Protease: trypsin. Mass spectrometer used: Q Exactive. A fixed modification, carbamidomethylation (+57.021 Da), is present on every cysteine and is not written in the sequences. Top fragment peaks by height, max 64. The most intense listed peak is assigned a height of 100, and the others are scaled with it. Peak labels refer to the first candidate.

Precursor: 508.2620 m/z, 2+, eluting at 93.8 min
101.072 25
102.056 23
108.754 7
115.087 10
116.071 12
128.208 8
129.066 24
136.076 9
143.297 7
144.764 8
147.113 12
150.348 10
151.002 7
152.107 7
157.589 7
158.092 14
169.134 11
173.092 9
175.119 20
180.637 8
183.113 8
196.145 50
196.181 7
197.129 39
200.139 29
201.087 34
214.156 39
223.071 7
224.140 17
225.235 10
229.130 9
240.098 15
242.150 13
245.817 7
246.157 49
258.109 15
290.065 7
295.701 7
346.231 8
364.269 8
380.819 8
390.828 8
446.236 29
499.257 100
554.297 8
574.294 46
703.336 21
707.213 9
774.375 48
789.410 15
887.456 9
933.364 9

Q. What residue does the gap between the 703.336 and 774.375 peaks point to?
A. The difference is 71.039, which corresponds to alanine (A), residue mass 71.037.

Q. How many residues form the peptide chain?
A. Its length is 9 residues.

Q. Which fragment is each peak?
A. 175.119 y1 +R, 246.157 y2 +A, 446.236 y4 +AE, 574.294 y5 +Q, 703.336 y6 +E, 774.375 y7 +A, 887.456 y8 +L, 242.150 b2 +QL, 158.092 y1-NH3, 229.130 y2-NH3, 224.140 b2-H2O, 101.072 a1, 214.156 a2, 499.257 prec-H2O(2+), 173.092 internal AE-CO, 201.087 internal AE, 240.098 internal EQ-H2O, 258.109 internal EQ, 102.056 immonium E

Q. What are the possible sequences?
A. QLAEQAEAR (confidence 99%)

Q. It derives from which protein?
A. Ribosomal protein L19 (bma-rpl-19, A0A0H5S6C7), residues 154 to 162.

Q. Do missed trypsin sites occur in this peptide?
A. The peptide contains none.